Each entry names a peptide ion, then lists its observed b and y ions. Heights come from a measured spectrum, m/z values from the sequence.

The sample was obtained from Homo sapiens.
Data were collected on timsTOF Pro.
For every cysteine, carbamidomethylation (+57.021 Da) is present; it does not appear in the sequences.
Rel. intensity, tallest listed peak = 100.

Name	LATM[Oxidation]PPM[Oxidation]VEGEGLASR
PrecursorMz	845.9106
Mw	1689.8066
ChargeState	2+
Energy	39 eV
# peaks
262.151; 23 y2 | 286.176; 38 b3 |
433.212; 100 b4 | 503.294; 45 y5 |
530.264; 55 b5 | 689.358; 17 y7 |
774.352; 20 b7 | 818.400; 38 y8 |
873.421; 7 b8 | 917.469; 23 y9 |
1002.463; 26 b9 | 1064.504; 7 y10 |
1161.557; 17 y11 | 1188.527; 18 b11 |
1258.610; 26 y12 | 1405.645; 9 y13
END

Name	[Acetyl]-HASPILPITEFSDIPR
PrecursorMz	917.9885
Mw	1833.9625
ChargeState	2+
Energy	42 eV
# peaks
251.114; 71 b2 | 338.146; 100 b3 |
385.256; 82 y3 | 500.283; 29 y4 |
548.283; 65 b5 | 587.315; 20 y5 |
661.367; 49 b6 | 734.383; 22 y6 |
758.420; 20 b7 | 871.504; 47 b8 |
964.473; 37 y8 | 1101.594; 54 b10 |
1174.610; 23 y10 | 1287.694; 25 y11 |
1497.831; 18 y13
END

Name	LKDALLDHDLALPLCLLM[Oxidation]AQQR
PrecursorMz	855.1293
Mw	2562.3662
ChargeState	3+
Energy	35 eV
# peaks
303.178; 15 y2 | 325.158; 20 y5^2+ |
381.700; 25 y6^2+ | 428.250; 18 b4 |
431.236; 22 y3 | 502.273; 24 y4 |
518.257; 20 y8^2+ | 541.334; 14 b5 |
567.811; 22 b10^2+ | 603.330; 40 b11^2+ |
623.326; 100 y10^2+ | 649.309; 32 y5 |
654.419; 19 b6 | 659.872; 55 b12^2+ |
679.868; 24 y11^2+ | 708.398; 21 b13^2+ |
715.386; 16 y12^2+ | 762.393; 25 y6 |
764.940; 26 b14^2+ | 769.445; 15 b7 |
844.956; 13 b15^2+ | 875.477; 22 y7 |
901.498; 20 b16^2+ | 906.504; 12 b8 |
955.485; 8 y16^2+ | 958.040; 7 b17^2+ |
1021.531; 19 b9 | 1031.557; 25 b18^2+ |
1035.507; 13 y8 | 1067.076; 14 b19^2+ |
1068.569; 12 y18^2+ | 1104.087; 18 y19^2+ |
1134.615; 17 b10 | 1148.591; 12 y9 |
1161.601; 19 y20^2+ | 1205.652; 13 b11 |
1245.644; 17 y10 | 1318.737; 13 b12
END

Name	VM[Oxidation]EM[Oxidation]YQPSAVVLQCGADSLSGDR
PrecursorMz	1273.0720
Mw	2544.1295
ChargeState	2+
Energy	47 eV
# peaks
290.146; 35 y2 | 347.167; 42 y3 |
376.154; 14 b3 | 434.199; 61 y4 |
523.189; 32 b4 | 547.283; 29 y5 |
634.315; 38 y6 | 686.252; 45 b5 |
749.342; 15 y7 | 814.311; 100 b6 |
820.380; 25 y8 | 877.401; 30 y9 |
911.364; 7 b7 | 998.396; 12 b8 |
1037.432; 25 y10 | 1069.433; 40 b9 |
1165.490; 20 y11 | 1168.501; 35 b10 |
1267.570; 20 b11 | 1278.574; 7 y12 |
1377.643; 25 y13 | 1380.654; 42 b12 |
1476.711; 30 y14 | 1634.780; 25 y16
END

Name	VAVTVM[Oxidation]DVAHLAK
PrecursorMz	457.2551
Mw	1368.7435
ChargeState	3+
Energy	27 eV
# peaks
331.234; 24 y3 | 450.734; 64 y8^2+ |
468.293; 46 y4 | 500.268; 100 y9^2+ |
539.330; 83 y5 | 638.398; 76 y6 |
732.360; 51 b7 | 753.425; 97 y7 |
900.461; 30 y8 | 902.465; 100 b9
END

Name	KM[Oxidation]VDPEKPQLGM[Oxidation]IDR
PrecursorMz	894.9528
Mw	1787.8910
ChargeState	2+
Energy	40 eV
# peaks
290.146; 26 y2 | 375.206; 36 b3 |
490.233; 100 b4 | 607.287; 41 y5 |
716.328; 46 b6 | 720.371; 11 y6 |
844.423; 17 b7 | 848.429; 38 y7 |
941.476; 17 b8 | 945.482; 30 y8 |
1069.535; 11 b9 | 1073.577; 27 y9 |
1299.673; 47 y11 | 1513.768; 32 y13
END

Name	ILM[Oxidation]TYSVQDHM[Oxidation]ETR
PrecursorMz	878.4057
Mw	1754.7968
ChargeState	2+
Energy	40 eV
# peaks
276.167; 20 y2 | 374.211; 100 b3 |
405.209; 19 y3 | 475.258; 38 b4 |
552.245; 34 y4 | 689.304; 23 y5 |
804.331; 53 y6 | 824.422; 72 b7 |
932.389; 39 y7 | 1118.490; 46 y9 |
1204.567; 20 b10 | 1281.553; 9 y10 |
1382.600; 47 y11
END

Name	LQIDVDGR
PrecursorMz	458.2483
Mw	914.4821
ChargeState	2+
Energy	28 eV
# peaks
232.140; 15 y2 | 242.150; 34 b2 |
347.167; 44 y3 | 446.236; 29 y4 |
561.263; 76 y5 | 674.347; 100 y6 |
802.405; 15 y7
END

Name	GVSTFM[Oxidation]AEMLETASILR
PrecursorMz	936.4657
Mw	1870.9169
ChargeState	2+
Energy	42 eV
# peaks
288.203; 67 y2 | 345.177; 37 b4 |
401.287; 47 y3 | 488.319; 58 y4 |
492.245; 53 b5 | 559.356; 96 y5 |
639.281; 99 b6 | 660.404; 73 y6 |
710.318; 40 b7 | 789.446; 100 y7 |
839.360; 37 b8 | 902.531; 73 y8 |
970.401; 9 b9 | 1033.571; 47 y9 |
1083.485; 30 b10 | 1162.614; 21 y10 |
1212.527; 16 b11 | 1233.651; 18 y11 |
1380.686; 31 y12
END

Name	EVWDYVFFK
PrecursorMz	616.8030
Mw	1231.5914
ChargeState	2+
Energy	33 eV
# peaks
294.181; 39 y2 | 441.250; 49 y3 |
530.225; 23 b4 | 540.318; 40 y4 |
693.288; 43 b5 | 703.381; 100 y5 |
818.408; 79 y6 | 1004.488; 65 y7 |
1103.556; 49 y8
END